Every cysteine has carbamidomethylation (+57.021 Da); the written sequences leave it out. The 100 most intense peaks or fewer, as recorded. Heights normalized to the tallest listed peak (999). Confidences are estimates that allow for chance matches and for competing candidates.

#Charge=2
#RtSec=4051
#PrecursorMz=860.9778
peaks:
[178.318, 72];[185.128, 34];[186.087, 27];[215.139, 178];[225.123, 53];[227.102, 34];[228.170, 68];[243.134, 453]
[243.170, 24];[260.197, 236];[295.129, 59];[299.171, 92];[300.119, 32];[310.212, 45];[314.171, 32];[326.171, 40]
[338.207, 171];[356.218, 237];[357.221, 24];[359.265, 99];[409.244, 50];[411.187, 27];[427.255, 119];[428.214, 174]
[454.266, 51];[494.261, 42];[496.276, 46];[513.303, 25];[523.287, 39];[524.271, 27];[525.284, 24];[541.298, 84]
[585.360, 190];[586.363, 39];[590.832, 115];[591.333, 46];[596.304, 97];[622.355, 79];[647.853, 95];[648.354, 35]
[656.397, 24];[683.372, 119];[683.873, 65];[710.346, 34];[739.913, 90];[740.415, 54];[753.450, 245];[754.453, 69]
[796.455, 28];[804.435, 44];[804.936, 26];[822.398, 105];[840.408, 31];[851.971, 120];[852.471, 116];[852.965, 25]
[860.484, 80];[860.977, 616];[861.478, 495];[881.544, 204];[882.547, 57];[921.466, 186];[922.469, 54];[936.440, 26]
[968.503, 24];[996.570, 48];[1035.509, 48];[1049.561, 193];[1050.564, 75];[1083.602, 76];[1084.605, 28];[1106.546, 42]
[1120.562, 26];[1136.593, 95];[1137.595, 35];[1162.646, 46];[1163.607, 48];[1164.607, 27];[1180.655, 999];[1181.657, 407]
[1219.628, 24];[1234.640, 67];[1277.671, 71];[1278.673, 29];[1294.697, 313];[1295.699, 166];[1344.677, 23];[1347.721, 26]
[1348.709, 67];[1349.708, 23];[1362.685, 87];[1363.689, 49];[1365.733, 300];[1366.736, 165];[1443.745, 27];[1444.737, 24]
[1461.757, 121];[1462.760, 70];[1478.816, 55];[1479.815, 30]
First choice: ELIANPSDKPAPEVKI 0.99
Modified residues: none; Calculated monoisotopic mass: 1719.9407 Da; Error: +0.2 ppm; Matched intensity: 87%; Bonds covered: 13 of 15; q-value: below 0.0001; Stretches of unproven order: P12-E13, K15-I16
What each peak is: 185.128: IA internal; 186.087: AN internal; 215.139: a(2); 225.123: b(2)-H2O; 227.102: PE internal; 228.170: VK internal; 243.134: b(2); 243.170: y(2)-NH3; 260.197: y(2); 299.171: IAN internal; 300.119: PSD internal; 326.171: PEV internal; 338.207: b(3)-H2O; 356.218: b(3); 357.221: b(3) isotope; 359.265: y(3); 409.244: b(4)-H2O; 427.255: b(4); 428.214: PSDK internal; 454.266: PEVK internal; 494.261: PAPEV internal; 513.303: a(5); 523.287: b(5)-H2O; 524.271: b(5)-NH3; 541.298: b(5); 585.360: y(5); 586.363: y(5) isotope; 590.832: y(11) 2+; 591.333: y(11) 2+ isotope; 596.304: PSDKPA internal; 622.355: PAPEVK internal; 647.853: y(12) 2+; 648.354: y(12) 2+ isotope; 656.397: y(6); 683.372: y(13) 2+; 683.873: y(13) 2+ isotope; 739.913: y(14) 2+; 740.415: y(14) 2+ isotope; 753.450: y(7); 754.453: y(7) isotope; 796.455: y(15) 2+; 822.398: b(8)-H2O; 840.408: b(8); 851.971: precursor-H2O 2+; 852.471: precursor-H2O 2+ isotope; 852.965: precursor-H2O 2+ 2nd isotope; 860.977: precursor 2+; 861.478: precursor 2+ isotope; 881.544: y(8); 882.547: y(8) isotope; 968.503: b(9); 996.570: y(9); 1083.602: y(10); 1084.605: y(10) isotope; 1136.593: b(11); 1137.595: b(11) isotope; 1162.646: y(11)-H2O; 1180.655: y(11); 1181.657: y(11) isotope; 1277.671: y(12)-NH3; 1278.673: y(12)-NH3 isotope; 1294.697: y(12); 1295.699: y(12) isotope; 1344.677: b(13)-H2O; 1347.721: y(13)-H2O; 1348.709: y(13)-NH3; 1349.708: y(13)-NH3 isotope; 1362.685: b(13); 1363.689: b(13) isotope; 1365.733: y(13); 1366.736: y(13) isotope; 1443.745: b(14)-H2O; 1444.737: b(14)-H2O isotope; 1461.757: b(14); 1462.760: b(14) isotope; 1478.816: y(14); 1479.815: y(14) isotope

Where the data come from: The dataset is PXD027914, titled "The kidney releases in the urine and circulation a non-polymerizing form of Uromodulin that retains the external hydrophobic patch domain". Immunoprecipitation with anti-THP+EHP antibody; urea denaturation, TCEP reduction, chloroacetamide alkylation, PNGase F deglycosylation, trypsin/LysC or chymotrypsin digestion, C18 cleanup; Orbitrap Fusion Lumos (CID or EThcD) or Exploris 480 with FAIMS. Experimental condition: organism: Homo sapiens; method: Orbitrap Fusion Lumos, trypsin digest, EThcD. Digestion of the proteins employed trypsin. Which fragmentation method? HCD.